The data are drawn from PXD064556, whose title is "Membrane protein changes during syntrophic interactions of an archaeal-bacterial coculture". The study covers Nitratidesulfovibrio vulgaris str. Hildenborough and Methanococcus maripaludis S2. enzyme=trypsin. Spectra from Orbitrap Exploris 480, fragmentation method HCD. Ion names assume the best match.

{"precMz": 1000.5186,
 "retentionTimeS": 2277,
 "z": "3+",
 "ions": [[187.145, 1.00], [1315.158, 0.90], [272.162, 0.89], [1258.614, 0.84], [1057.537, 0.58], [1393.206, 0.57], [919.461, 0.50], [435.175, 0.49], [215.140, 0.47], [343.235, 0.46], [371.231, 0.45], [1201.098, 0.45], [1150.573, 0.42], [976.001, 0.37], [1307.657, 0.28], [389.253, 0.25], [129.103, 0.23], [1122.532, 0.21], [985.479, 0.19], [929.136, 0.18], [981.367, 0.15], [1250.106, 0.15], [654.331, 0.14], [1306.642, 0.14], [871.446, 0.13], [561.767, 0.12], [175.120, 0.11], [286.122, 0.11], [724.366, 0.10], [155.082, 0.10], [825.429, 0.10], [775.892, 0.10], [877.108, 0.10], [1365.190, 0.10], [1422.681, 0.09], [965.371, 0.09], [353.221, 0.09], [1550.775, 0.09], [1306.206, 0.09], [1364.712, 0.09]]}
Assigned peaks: 175.120: y1, 187.145: a2, 215.140: b2, 272.162: b3, 343.235: a4, 353.221: b4-H2O, 371.231: b4, 389.253: y3, 561.767: y9^2+, 654.331: y11^2+, 724.366: y6, 775.892: y13^2+, 825.429: y14^2+, 919.461: y16^2+, 929.136: y24^3+, 976.001: y17^2+, 985.479: y8, 1057.537: y18^2+, 1122.532: y9, 1150.573: y19^2+, 1201.098: y20^2+, 1250.106: y21-NH3^2+, 1258.614: y21^2+, 1306.642: y22-NH3^2+, 1307.657: y11, 1315.158: y22^2+, 1393.206: y24^2+, 1422.681: y12, 1550.775: y13
Putative peptide: TLGVIDTWYLGMVKDGKHNFYGDTLR (0.99)
Mods: none | Molecular formula: C137H207N35O39S | Calculated mass: 2998.5011 Da | Intensity explained: 86% | Bonds covered: 18 of 25 | Neutral mass: 2998.534 Da | Stretches of unproven order: T1-L2, G11-M12, G16-K17, N19-F20, Y21-D23, T24-L25